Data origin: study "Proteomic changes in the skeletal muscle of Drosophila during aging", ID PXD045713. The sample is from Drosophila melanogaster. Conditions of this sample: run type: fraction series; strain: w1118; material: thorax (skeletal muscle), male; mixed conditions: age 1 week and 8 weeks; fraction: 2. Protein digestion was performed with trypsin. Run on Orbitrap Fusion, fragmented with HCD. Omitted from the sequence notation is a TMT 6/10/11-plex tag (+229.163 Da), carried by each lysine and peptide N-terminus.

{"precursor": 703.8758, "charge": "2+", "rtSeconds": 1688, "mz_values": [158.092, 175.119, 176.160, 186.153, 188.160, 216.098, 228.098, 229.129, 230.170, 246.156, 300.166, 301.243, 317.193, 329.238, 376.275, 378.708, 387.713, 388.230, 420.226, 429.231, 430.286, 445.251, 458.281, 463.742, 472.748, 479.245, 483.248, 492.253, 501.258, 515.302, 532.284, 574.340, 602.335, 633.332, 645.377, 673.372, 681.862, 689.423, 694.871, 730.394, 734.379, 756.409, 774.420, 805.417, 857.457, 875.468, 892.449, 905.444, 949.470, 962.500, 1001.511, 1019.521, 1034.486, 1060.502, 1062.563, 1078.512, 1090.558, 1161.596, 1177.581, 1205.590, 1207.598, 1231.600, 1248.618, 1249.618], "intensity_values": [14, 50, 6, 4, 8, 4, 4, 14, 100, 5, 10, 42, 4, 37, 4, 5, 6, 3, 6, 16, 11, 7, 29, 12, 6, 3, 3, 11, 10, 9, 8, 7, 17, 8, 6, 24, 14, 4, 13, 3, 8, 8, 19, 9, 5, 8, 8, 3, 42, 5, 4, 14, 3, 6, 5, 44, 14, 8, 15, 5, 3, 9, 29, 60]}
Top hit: VEGSATTSGAAAR
Probability: 0.99
PTMs: only the fixed ones
Formula: C54[13C]4H100N17[15N]O22
Monoisotopic mass: 1405.7364 Da
Error: +0.5 ppm
From protein: UBX domain-containing protein 4 (anon-WO0172774.24, Q9Y114)
Residues the ladder does not order: none
Annotation:
230.17: tag ion
175.12: y1
1078.51: y12
301.24: a1
949.47: y11
329.24: b1
458.28: b2
673.37: b5
774.42: b6
602.34: b4
1019.52: b9
229.13: y2-NH3
158.09: y1-NH3
1090.56: b10
694.87: precursor-H2O^2
430.29: a2
300.17: y3-NH3
515.30: b3
805.42: y9
734.38: y8
875.47: b7
1161.60: b11
756.41: b6-H2O
532.28: y6
633.33: y7
892.45: y10
445.25: y5
574.34: a4
1060.50: y12-H2O
645.38: a5
857.46: b7-H2O
962.50: b8
246.16: y2
1062.56: a10
317.19: y3
216.10: internal GSA
1001.51: b9-H2O
388.23: y4